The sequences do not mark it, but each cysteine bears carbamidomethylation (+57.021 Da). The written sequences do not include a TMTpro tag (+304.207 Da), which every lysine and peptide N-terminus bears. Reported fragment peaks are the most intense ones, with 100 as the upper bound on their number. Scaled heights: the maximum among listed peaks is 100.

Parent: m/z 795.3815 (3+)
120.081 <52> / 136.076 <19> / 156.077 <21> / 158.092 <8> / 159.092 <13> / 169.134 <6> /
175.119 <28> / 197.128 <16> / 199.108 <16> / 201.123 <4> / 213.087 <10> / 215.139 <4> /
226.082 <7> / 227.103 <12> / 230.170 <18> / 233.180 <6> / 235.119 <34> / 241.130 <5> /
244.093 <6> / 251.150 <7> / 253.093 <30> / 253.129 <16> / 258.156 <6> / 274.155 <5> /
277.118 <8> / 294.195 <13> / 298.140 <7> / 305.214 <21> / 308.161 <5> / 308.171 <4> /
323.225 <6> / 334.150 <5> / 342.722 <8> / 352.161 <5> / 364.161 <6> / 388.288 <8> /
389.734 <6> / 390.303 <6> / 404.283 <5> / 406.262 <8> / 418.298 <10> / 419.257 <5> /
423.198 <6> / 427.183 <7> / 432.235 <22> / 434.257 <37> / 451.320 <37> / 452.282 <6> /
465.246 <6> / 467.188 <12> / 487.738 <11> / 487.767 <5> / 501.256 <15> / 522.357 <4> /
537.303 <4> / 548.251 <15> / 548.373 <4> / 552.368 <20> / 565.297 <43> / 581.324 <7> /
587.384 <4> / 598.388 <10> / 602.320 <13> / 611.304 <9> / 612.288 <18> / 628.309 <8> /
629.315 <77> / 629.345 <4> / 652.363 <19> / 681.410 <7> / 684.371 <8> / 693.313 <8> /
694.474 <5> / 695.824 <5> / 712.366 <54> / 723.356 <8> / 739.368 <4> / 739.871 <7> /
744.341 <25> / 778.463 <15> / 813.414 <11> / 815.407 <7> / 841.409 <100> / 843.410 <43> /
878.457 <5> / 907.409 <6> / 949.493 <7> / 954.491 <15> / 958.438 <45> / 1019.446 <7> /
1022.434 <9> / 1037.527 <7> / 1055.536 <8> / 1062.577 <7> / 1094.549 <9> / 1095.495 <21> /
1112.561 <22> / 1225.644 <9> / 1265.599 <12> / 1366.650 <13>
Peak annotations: {"y1 +R": 175.119, "y5": 693.313, "y7 +VD": 907.409, "y8 +D": 1022.434, "b1 +E": 434.257, "b2 +M": 565.297, "b3 +F": 712.366, "b4 +E": 841.409, "b5 +I": 954.491, "b6 +T": 1055.536, "b7 +G": 1112.561, "b8 +L": 1225.644, "b10(2+) +HD": 739.368, "y1-NH3": 158.092, "y2-CH4SO": 258.156, "y4-CH4SO": 501.256, "y5-CH4SO": 629.315, "y6-CH4SO": 744.341, "y7-CH4SO": 843.410, "y8-CH4SO": 958.438, "y9-CH4SO": 1095.495, "y11-CH4SO": 1265.599, "y12-CH4SO": 1366.650, "b6-H2O": 1037.527, "b7-H2O": 1094.549, "a1": 406.262, "a2": 537.303, "a3": 684.371, "a4": 813.414, "internal-GLH": 308.171, "internal-HDV": 352.161, "internal-GLHD": 423.198, "internal-LHDV": 465.246, "internal-HDVD": 467.188, "imm F": 120.081, "imm W": 159.092, "cleaved tag": 305.214, "b10(2+) isotope": 739.871}
Proposed peptides: {"EMFEITGLHDVDQGWM[+15.9949]R": "99%"}
PTMs: oxidation on M16
Formula: C98[13C]7H159N25[15N]2O32S2
Calculated monoisotopic mass: 2383.1261 Da
Error: -1.5 ppm
Matched intensity: 55%
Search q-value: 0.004
Protein: Chitinase domain-containing protein 1 (Chid1, A0JPQ9)
Location: 119-135
Organism: Rattus norvegicus
Observed mass: 2383.123 Da

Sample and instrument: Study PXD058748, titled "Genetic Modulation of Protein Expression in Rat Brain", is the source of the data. The sample derives from Rattus norvegicus. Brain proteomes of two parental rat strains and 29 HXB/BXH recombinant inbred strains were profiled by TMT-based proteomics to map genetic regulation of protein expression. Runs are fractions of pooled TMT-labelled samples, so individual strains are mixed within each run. Experimental condition: material: whole brain. The peptides result from digestion with trypsin. MS2 spectra: HCD, acquired on Orbitrap Fusion.